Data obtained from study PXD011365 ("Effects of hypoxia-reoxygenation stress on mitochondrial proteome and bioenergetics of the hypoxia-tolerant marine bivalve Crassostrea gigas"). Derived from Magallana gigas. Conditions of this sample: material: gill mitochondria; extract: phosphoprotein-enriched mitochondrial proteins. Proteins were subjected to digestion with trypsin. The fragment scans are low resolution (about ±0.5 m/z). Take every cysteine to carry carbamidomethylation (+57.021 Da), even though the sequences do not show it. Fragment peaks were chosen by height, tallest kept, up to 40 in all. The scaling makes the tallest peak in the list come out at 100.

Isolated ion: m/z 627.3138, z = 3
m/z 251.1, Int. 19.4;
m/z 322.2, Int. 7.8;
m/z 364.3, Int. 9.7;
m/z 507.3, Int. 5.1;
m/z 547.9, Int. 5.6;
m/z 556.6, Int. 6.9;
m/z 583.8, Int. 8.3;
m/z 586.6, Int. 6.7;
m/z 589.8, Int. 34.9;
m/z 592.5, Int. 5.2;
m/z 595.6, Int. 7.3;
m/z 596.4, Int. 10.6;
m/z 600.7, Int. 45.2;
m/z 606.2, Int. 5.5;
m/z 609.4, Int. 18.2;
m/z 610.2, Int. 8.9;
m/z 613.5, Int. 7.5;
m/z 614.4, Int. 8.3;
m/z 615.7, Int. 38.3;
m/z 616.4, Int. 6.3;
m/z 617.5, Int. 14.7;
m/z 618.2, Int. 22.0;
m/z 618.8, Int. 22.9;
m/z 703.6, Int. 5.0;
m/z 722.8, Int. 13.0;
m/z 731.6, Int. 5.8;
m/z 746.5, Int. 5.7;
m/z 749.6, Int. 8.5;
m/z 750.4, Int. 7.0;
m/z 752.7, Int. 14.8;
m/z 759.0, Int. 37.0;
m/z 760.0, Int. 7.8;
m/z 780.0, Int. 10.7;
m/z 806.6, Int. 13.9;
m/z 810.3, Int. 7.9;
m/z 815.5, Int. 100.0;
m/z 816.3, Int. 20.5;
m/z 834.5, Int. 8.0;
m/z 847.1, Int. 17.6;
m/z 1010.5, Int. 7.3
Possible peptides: {"LHLGNTPHSITEEEFR": 0.90}
PTMs: none
Monoisotopic mass: 1878.9224 Da
Error: -1.5 ppm
Backbone bonds with an ion: 7 of 15
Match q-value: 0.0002
Order not shown by the fragments: G4-H8, S9-I10, F15-R16
Marked peaks: 251.1 b2; 322.2 y2; 364.3 b3; 507.3 a5; 586.6 b11^2; 589.8 y15^3; 759.0 y13^2; 780.0 b14^2; 806.6 y14-H2O^2; 810.3 y6; 815.5 y14^2; 1010.5 y8